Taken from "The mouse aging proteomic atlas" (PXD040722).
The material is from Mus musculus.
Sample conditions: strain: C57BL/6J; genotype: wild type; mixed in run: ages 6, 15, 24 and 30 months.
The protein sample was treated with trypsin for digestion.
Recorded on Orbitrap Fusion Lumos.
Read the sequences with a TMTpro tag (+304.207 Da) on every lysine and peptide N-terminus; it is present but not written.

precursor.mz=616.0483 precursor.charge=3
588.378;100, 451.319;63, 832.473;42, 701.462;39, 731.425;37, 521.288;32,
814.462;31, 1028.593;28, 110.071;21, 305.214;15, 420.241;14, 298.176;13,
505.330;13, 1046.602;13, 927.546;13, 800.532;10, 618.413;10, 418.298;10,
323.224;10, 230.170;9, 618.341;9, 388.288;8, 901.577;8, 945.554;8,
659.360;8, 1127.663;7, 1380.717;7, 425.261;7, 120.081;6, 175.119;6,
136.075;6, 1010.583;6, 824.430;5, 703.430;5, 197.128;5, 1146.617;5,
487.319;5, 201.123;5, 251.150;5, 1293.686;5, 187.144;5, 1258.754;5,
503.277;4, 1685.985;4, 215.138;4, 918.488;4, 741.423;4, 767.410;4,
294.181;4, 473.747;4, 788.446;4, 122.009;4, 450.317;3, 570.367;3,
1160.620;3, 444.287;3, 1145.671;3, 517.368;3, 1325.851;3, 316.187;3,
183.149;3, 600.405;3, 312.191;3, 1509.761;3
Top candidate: DTPLTLTVLHK
Reliability: almost certain
Precursor error: +0.5 ppm
Explained intensity: 76%
Species: Mus musculus
Measured neutral mass: 1845.123 Da
Order not shown by the fragments: none
Peak labels:
588.378;100 [y_2], 451.319;63 [y_1], 832.473;42 [b_5], 701.462;39 [y_3], 731.425;37 [b_4], 521.288;32 [b_2],
814.462;31 [b_5-H2O], 1028.593;28 [b_7-H2O], 110.071;21 [Imm-H], 305.214;15 [cleaved tag], 420.241;14 [b_1], 298.176;13 [internal-TLT-H2O],
505.330;13 [?], 1046.602;13 [b_7], 927.546;13 [b_6-H2O], 800.532;10 [y_4], 618.413;10 [?], 418.298;10 [?],
323.224;10 [?], 230.170;9 [?], 618.341;9 [b_3], 388.288;8 [?], 901.577;8 [y_5], 945.554;8 [b_6],
659.360;8 [?], 1127.663;7 [b_8-H2O], 1380.717;7 [?], 425.261;7 [?], 120.081;6 [?], 175.119;6 [?],
136.075;6 [?], 1010.583;6 [?], 824.430;5 [?], 703.430;5 [a_4], 197.128;5 [internal-LT-H2O], 1146.617;5 [?],
487.319;5 [?], 201.123;5 [internal-TV], 251.150;5 [internal-LH], 1293.686;5 [?], 187.144;5 [internal-LT-CO], 1258.754;5 [b_9],
503.277;4 [b_2-H2O], 1685.985;4 [?], 215.138;4 [internal-LT], 918.488;4 [?], 741.423;4 [?], 767.410;4 [?],
294.181;4 [internal-TPL-H2O], 473.747;4 [?], 788.446;4 [?], 122.009;4 [?], 450.317;3 [?], 570.367;3 [y_2-H2O],
1160.620;3 [?], 444.287;3 [?], 1145.671;3 [b_8], 517.368;3 [?], 1325.851;3 [y_9], 316.187;3 [internal-TLT],
183.149;3 [?], 600.405;3 [?], 312.191;3 [internal-TPL], 1509.761;3 [?]